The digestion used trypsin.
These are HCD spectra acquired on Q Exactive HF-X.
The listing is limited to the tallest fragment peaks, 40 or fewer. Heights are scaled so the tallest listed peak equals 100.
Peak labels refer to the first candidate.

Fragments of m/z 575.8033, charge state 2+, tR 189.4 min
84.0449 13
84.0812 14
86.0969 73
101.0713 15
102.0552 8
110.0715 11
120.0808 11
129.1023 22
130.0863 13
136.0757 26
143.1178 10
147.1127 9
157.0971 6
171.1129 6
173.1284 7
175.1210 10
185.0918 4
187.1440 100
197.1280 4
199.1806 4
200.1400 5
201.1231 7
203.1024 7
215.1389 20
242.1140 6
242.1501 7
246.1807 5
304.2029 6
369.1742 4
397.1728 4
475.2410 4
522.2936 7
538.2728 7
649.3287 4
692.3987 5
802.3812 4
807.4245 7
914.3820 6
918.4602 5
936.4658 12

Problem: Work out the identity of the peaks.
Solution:
* 147.1127 = y1
* 246.1807 = y2
* 522.2936 = y4
* 692.3987 = y6
* 807.4245 = y7
* 936.4658 = y8
* 215.1389 = b2
* 129.1023 = y1-H2O
* 130.0863 = y1-NH3
* 918.4602 = y8-H2O
* 197.1280 = b2-H2O
* 187.1440 = a2
* 143.1178 = int(GI-CO)
* 171.1129 = int(GI)
* 84.0449 = E-H2O immonium
* 84.0812 = K-NH3 immonium
* 86.0969 = L/I immonium
* 102.0552 = E immonium
* 120.0808 = F immonium

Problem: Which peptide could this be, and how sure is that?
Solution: TIEDGIFEVK
Reliability: 99%
Close rivals: none